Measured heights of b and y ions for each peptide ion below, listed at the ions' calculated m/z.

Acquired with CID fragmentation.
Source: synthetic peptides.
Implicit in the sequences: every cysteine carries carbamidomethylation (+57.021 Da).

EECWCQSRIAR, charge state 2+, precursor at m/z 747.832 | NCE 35
246.1561; 3 = y2 / 259.0925; 3 = b2
359.2401; 9 = y3 / 419.1231; 7 = b3
445.7349; 6 = y7^2+ / 515.3412; 4 = y4
538.7745; 12 = y8^2+ / 568.7160; 5 = b8^2+
602.3733; 11 = y5 / 605.2025; 4 = b4
618.7899; 99 = y9^2+ / 625.2581; 2 = b9^2+
660.7766; 1 = b10^2+ / 683.3112; 84 = y10^2+
730.4318; 100 = y6 / 890.4625; 2 = y7
1136.4248; 7 = b8 / 1249.5089; 5 = b9
1320.5460; 24 = b10

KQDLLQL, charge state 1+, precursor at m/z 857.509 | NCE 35
257.1608; 4 = b2 / 260.1605; 2 = y2
372.1878; 12 = b3 / 373.2445; 3 = y3
485.2718; 21 = b4 / 486.3286; 2 = y4
598.3559; 100 = b5 / 601.3555; 2 = y5
726.4145; 89 = b6 / 729.4141; 15 = y6

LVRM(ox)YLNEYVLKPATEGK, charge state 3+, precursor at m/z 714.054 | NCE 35
333.1768; 4 = y3 / 365.7083; 4 = y7^2+
369.2609; 4 = b3 / 422.2504; 9 = y8^2+
453.7469; 4 = b7^2+ / 471.7846; 30 = y9^2+
505.2617; 4 = y5 / 516.2963; 9 = b4
518.2682; 22 = b8^2+ / 553.3162; 48 = y10^2+
599.7999; 39 = b9^2+ / 602.3144; 100 = y6
617.8375; 13 = y11^2+ / 649.3341; 17 = b10^2+
674.8590; 17 = y12^2+ / 679.3596; 26 = b5
705.8762; 87 = b11^2+ / 730.4094; 35 = y7
731.4010; 9 = y13^2+ / 769.9236; 9 = b12^2+
792.4437; 17 = b6 / 812.9327; 9 = y14^2+
843.4935; 65 = y8 / 853.9686; 9 = b14^2+
886.4504; 9 = y15^2+ / 904.4924; 9 = b15^2+
906.4866; 13 = b7 / 942.5618; 26 = y9
964.5009; 26 = y16^2+ / 969.0137; 52 = b16^2+
997.5244; 17 = b17^2+ / 1035.5292; 30 = b8
1105.6252; 9 = y10 / 1198.5925; 22 = b9
1234.6677; 4 = y11 / 1297.6609; 22 = b10
1410.7450; 22 = b11

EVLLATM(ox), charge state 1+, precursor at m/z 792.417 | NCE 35
229.1183; 2 = b2 / 267.1009; 39 = y2
338.1380; 65 = y3 / 342.2024; 18 = b3
451.2221; 67 = y4 / 455.2864; 28 = b4
526.3235; 100 = b5 / 564.3062; 72 = y5
627.3712; 96 = b6

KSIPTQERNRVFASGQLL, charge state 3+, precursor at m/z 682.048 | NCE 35
245.1860; 3 = y2 / 630.8622; 2 = y11^2+
655.3774; 1 = b6 / 764.4232; 2 = b13^2+
809.9366; 1 = y14^2+ / 836.4499; 6 = b15^2+
858.4630; 58 = y15^2+ / 900.4792; 45 = b16^2+
915.0051; 19 = y16^2+ / 957.0212; 26 = b17^2+
958.5211; 100 = y17^2+

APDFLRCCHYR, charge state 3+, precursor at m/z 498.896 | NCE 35
169.0972; 1 = b2 / 284.1241; 1 = b3
475.2412; 100 = y3 / 532.7475; 4 = y7^2+
606.2817; 14 = y8^2+ / 663.7952; 46 = y9^2+
712.3215; 14 = y10^2+